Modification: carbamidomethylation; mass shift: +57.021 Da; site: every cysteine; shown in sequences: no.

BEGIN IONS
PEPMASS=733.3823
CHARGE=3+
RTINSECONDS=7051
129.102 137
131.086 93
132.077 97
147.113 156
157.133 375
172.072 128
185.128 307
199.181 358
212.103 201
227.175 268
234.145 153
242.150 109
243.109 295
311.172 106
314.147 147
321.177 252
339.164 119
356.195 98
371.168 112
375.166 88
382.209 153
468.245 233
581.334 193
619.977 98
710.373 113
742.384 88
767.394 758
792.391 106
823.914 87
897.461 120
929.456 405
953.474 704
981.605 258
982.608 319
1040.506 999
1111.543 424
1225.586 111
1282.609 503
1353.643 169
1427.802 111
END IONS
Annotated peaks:
y1 +K 147.113
y6 792.391
y7 +H 929.456
y12++ 742.384
y13++ +Y 823.914
y15+++ +PN 619.977
b2 +IL 227.175
y1-H2O 129.102
y11-NH3 1353.643
b9-NH3 1040.506
b16-H2O++ 953.474
a2 199.181
internal PNY 375.166
Likeliest peptide: ILNPNYLNDLVHQM(ox)ELQK
Conf.: 0.90
Modified residues: oxidation on M14 | Molecular formula: C97H156N26O30S | Monoisotopic mass: 2197.1201 Da | Matched intensity: 38% | Cleavages seen: 7 of 17 | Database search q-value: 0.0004 | Protein: Mitochondrial aspartate-glutamate transporter AGC1 (AGC1, Q12482) | Residues the ladder does not order: P4-N5, L7-V11, Q13-Q17

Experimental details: Species sampled: Saccharomyces cerevisiae. Recorded for this sample: material: mitochondria. Protease used: trypsin. Instrument: Orbitrap Exploris 480.